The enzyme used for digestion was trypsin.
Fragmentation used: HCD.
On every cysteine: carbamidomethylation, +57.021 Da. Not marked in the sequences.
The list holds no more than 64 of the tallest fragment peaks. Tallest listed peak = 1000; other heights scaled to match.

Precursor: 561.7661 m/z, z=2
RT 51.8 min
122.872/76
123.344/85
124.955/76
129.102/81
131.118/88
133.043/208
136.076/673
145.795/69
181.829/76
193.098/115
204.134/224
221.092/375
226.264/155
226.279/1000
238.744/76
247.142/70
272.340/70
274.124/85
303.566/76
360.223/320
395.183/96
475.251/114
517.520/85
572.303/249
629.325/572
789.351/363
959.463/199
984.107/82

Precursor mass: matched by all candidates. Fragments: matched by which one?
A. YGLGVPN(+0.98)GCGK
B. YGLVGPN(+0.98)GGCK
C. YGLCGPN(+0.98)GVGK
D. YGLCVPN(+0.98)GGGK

Answer: C (YGLCGPN(+0.98)GVGK). Totals of matched b and y ions: 5 for A, 4 for B, 9 for C and 6 for D.

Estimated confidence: 99%
Annotated peaks:
- 204.13: y2
- 360.22: y4
- 475.25: y5
- 572.30: y6
- 629.33: y7
- 789.35: y8
- 395.18: y8^2
- 959.46: y10
- 221.09: b2
- 129.10: y1-18
- 193.10: a2
- 274.12: internal-LC
- 133.04: immonium C(cam)
- 136.08: immonium Y